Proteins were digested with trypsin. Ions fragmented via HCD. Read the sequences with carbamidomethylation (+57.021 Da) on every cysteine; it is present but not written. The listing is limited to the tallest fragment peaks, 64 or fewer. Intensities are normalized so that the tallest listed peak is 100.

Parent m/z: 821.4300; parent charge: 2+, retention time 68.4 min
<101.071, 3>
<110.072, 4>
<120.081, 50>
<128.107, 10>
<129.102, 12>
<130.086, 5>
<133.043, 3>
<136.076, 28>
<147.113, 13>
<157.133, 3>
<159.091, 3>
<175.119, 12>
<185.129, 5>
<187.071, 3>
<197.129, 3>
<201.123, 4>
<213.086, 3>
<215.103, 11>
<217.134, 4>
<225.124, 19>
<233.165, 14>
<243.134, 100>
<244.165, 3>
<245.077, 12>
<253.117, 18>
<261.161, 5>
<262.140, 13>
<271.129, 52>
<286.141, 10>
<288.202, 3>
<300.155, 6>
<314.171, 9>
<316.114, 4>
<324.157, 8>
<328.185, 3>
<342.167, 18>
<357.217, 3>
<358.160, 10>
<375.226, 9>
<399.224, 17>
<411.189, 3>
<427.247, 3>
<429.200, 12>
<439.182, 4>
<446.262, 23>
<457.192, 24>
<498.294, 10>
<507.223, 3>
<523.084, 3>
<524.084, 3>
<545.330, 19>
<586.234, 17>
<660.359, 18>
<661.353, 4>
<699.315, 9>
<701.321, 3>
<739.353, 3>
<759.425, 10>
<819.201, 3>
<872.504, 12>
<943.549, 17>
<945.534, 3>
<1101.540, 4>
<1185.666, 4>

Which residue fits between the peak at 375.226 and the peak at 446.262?
Observed difference: 71.036. Matching residue: alanine (A). Residue mass: 71.037.

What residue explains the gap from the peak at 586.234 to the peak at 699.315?
For a gap of 113.081, the match is leucine or isoleucine (L/I), with residue mass 113.084.

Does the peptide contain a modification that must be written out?
Yes, it bears acetylation on the N-terminus.

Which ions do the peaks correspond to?
y1-18 at 129.10 | y1-17 at 130.09 | y1 at 147.11 | internal LA-28 at 157.13 | internal LA at 185.13 | internal AD at 187.07 | internal VD at 215.10 | a2 at 243.13 | internal DE at 245.08 | b2-18 at 253.12 | y2 at 262.14 | b2 at 271.13 | internal DVA at 286.14 | internal LAD at 300.16 | a3 at 314.17 | internal ADE at 316.11 | b3-18 at 324.16 | internal LVD at 328.19 | b3 at 342.17 | y3-18 at 357.22 | internal DEL at 358.16 | y3 at 375.23 | internal ALVD at 399.22 | a4 at 429.20 | b4-18 at 439.18 | y4 at 446.26 | b4 at 457.19 | y5 at 545.33 | b5 at 586.23 | y6 at 660.36 | b6 at 699.32 | y7 at 759.43 | y8 at 872.50 | y9 at 943.55 | y11 at 1185.67

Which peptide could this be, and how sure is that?
(ac)-DLADELALVDVALDK (confidence 99%)

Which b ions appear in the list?
b2, b3, b4, b5 and b6.

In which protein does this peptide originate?
L-lactate dehydrogenase C chain (LDHC, P07864), residues 43 to 57.

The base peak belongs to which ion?
The peak at m/z 243.134 belongs to a2, i.e. the first 2 residues (DL), charge 1+, minus CO.

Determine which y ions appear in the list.
y1, y2, y3, y4, y5, y6, y7, y8, y9 and y11.